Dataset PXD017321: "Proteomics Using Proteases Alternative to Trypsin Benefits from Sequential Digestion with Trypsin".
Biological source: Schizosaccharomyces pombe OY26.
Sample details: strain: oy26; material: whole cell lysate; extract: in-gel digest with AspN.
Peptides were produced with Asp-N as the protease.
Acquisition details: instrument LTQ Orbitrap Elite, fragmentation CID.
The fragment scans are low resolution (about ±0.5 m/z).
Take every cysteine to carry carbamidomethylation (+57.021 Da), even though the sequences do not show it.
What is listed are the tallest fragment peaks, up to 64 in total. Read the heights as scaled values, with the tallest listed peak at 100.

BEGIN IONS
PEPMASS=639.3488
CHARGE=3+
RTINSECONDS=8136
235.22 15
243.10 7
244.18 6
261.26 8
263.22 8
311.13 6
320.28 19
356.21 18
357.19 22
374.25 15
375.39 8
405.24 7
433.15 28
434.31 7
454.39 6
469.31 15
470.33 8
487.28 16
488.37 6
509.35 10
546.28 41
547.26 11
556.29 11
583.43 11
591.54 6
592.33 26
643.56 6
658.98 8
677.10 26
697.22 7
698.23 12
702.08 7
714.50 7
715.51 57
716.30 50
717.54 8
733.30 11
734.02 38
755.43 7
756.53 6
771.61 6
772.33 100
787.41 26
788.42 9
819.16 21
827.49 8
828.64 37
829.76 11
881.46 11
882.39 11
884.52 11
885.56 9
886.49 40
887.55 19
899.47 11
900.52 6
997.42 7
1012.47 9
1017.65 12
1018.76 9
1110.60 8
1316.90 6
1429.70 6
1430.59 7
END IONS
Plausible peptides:
1. DFGLIGLAVMGQNLILNGA (99%)
Mods: none
Chemical formula: C86H142N22O25S
Protein match: 6-phosphogluconate dehydrogenase, decarboxylating (SPBC660.16, P78812)
Protein's organism: Schizosaccharomyces pombe
Observed mass: 1915.025 Da
Order not shown by the fragments: D1-F2, G3-L4, G6-A8, G11-Q12, N17-A19
Marked peaks: 261.26 (y3), 374.25 (y4), 487.28 (y5), 714.50 (y7), 899.47 (y9), 263.22 (b2), 433.15 (b4), 546.28 (b5), 787.41 (b8), 886.49 (b9), 1017.65 (b10), 509.35 (b10^2+), 658.98 (b13^2+), 1429.70 (b14), 715.51 (b14^2+), 772.33 (b15^2+), 828.64 (b16^2+), 243.10 (y3-18), 356.21 (y4-18), 357.19 (y4-17), 469.31 (y5-18), 583.43 (y6-17), 405.24 (a4), 434.31 (b4 M+1), 488.37 (y5 M+1), 547.26 (b5 M+1), 788.42 (b8 M+1), 887.55 (b9 M+1), 900.52 (y9 M+1), 1018.76 (b10 M+1)